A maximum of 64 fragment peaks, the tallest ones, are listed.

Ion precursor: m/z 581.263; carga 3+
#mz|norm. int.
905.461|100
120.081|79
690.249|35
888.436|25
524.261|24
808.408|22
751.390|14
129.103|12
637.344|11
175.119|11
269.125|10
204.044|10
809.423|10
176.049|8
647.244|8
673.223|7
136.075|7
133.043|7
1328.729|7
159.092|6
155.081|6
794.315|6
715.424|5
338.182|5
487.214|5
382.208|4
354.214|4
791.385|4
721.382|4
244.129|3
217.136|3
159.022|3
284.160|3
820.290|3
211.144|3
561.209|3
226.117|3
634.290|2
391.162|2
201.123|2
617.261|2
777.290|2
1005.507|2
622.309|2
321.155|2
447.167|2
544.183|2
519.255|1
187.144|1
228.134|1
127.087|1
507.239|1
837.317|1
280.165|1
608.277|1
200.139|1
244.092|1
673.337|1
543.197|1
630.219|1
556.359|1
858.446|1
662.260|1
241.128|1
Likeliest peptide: [+43.0058]-C[+57.0215]DKNEFPGNLWYR
Certainty: 90%
Close rivals: nothing close
Modifications: carbamylation on the N-terminus and carbamidomethylation on C1
Formula: C77H108N22O23S
Theoretical neutral mass: 1740.7678 Da
Intensity explained: 82%
Cleavages seen: 11 of 12
Annotation: y1 (175.119), y2 (338.182), y3 (524.261), y4 (637.344), y5 (751.390), y6 (808.408), y7 (905.461), b1 (204.044), b3 (447.167), b4 (561.209), b5 (690.249), b6 (837.317), y2-NH3 (321.155), y3-NH3 (507.239), y6-NH3 (791.385), y7-NH3 (888.436), b4-H2O (543.197), b4-NH3 (544.183), b5-NH3 (673.223), b6-NH3 (820.290), a1 (176.049), a5 (662.260), PG-CO internal (127.087), PG internal (155.081), NL-CO internal (200.139), NL internal (228.134), NE internal (244.092), DK internal (244.129), PGN internal (269.125), PGNL internal (382.208), NEF internal (391.162), DKNE internal (487.214), KNEF internal (519.255), immonium F (120.081), immonium C(cam) (133.043), immonium Y (136.075), immonium W (159.092)

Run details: Species sampled: Nematostella vectensis. The protease here was trypsin. Measurements were performed with Q Exactive as the instrument. The peak lists were processed by MaxQuant, which moves fragments of known charge to their 1+ m/z.